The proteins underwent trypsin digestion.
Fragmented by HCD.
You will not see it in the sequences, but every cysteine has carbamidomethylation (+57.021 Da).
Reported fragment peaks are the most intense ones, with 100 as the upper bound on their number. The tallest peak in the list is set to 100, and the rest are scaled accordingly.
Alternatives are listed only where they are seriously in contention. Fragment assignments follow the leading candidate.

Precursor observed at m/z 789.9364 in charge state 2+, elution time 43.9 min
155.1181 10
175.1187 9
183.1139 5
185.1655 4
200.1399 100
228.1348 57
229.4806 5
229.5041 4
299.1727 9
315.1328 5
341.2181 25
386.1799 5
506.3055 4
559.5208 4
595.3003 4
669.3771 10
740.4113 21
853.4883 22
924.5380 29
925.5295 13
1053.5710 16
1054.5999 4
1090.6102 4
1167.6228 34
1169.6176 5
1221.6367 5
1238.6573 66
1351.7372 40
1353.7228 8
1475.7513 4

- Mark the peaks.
  175.1187 -> y1 +R | 506.3055 -> y4 +FLA | 669.3771 -> y5 +Y | 740.4113 -> y6 +A | 853.4883 -> y7 +L | 924.5380 -> y8 +A | 1053.5710 -> y9 +E | 1167.6228 -> y10 +N | 1238.6573 -> y11 +A | 1351.7372 -> y12 +I | 228.1348 -> b2 +NI | 341.2181 -> b3 +I | 1221.6367 -> y11-NH3 | 200.1399 -> a2 | 299.1727 -> internal IAN | 315.1328 -> internal ANE

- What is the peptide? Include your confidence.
  NIIANEALAYFLAR
Confidence: very high